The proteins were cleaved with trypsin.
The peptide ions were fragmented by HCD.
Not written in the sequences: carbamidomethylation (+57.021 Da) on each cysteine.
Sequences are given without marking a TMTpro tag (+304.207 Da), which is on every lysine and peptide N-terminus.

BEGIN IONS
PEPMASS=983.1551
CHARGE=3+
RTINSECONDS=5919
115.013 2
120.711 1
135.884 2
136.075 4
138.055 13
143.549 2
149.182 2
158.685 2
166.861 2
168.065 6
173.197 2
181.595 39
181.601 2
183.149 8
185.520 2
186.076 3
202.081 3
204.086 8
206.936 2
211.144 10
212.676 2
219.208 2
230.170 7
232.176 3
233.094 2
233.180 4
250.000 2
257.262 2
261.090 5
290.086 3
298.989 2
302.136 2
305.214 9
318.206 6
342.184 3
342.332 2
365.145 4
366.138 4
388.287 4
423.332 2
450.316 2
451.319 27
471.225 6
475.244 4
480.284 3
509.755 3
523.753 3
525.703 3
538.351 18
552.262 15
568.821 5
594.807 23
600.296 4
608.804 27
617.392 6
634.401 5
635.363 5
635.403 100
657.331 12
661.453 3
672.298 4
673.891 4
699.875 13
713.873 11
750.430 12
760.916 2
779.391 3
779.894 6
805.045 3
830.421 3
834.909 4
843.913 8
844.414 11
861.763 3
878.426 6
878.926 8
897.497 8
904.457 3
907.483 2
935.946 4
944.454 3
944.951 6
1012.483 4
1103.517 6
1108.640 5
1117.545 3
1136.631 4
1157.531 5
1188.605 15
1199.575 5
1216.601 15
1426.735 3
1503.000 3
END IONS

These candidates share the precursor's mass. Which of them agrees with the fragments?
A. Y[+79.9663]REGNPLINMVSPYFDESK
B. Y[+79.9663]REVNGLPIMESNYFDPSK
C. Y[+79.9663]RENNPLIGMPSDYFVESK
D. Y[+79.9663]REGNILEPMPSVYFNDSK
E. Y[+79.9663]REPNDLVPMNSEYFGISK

The answer is B. Matched fragment ions of the b and y series: 2 for A, 17 for B, 3 for C, 4 for D and 2 for E.

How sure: 0.99
Fragment ions: {"y1": 451.319, "y2": 538.351, "y3": 635.403, "y3 2+": 318.206, "y4": 750.430, "y5": 897.497, "b5 2+": 523.753, "b6": 1103.517, "b6 2+": 552.262, "b7": 1216.601, "b7 2+": 608.804, "b8 2+": 657.331, "b9": 1426.735, "b9 2+": 713.873, "b10 2+": 779.391, "b11 2+": 843.913, "b13 2+": 944.454, "y3-H2O": 617.392, "b7-NH3": 1199.575, "b7-NH3 2+": 600.296, "b11-H2O 2+": 834.909, "b12-H2O 2+": 878.426, "b13-NH3 2+": 935.946, "a7": 1188.605, "internal LP-CO": 183.149, "internal SN": 202.081, "internal LP": 211.144, "internal ME-CO": 233.094, "internal ME": 261.090, "internal PIM": 342.184, "internal SNY": 365.145, "internal PIME": 471.225, "internal PIMESN": 672.298, "immonium Y": 136.075, "intact tag": 305.214, "b10 2+ isotope": 779.894, "b11 2+ isotope": 844.414, "b12-H2O 2+ isotope": 878.926}